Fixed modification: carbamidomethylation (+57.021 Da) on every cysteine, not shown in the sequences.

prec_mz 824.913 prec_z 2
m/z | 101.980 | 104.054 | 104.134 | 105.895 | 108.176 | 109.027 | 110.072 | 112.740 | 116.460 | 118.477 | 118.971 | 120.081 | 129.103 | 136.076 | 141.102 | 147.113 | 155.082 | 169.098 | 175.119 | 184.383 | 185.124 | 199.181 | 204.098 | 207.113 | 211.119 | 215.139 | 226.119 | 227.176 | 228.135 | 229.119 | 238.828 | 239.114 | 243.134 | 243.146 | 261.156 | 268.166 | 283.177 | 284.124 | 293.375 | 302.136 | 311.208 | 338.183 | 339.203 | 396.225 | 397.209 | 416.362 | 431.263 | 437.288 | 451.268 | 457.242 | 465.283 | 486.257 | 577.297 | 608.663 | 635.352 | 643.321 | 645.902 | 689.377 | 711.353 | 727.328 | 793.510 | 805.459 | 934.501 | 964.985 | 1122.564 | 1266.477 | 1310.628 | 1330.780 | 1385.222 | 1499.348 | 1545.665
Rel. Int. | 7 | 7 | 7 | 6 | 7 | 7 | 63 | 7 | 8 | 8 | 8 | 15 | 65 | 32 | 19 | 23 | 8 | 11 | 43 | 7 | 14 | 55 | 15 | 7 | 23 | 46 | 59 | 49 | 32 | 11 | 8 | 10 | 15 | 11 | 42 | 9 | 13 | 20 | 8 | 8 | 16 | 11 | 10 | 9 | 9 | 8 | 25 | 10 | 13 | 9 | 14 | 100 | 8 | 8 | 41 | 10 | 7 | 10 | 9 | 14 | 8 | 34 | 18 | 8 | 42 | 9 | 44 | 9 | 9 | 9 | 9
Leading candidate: LGPAGMGMEGIGFGINK
Confidence in the match: high
Modified residues: none; Calculated mass: 1647.8113 Da; Matched intensity: 37%; Bonds covered: 10 of 16; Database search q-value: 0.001; From protein: Heterogeneous nuclear ribonucleoprotein M (Hnrnpm, Q9D0E1); Position in protein: 328-344; Measured neutral mass: 1647.811 Da; Termini: one end was not made by the enzyme; Residues the ladder does not order: L1-P3, G7-M8, G10-I11, G12-F13, G14-I15
Identified fragments:
mz,ion
129.10,y1-H2O
226.12,internal GPA
1310.63,y13
1122.56,y11
261.16,y2
635.35,y6
805.46,y8
228.14,internal GIG
431.26,y4
147.11,y1
934.50,y9
311.21,a4
120.08,immonium F
243.15,y2-H2O
339.20,b4
396.23,b5
268.17,b3
104.05,immonium M

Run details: The sample material stems from Mus musculus. The sample was digested using trypsin. The experiment used Q Exactive HF as its mass spectrometer. Fragment peaks have been charge-reduced to 1+ wherever their charge could be determined.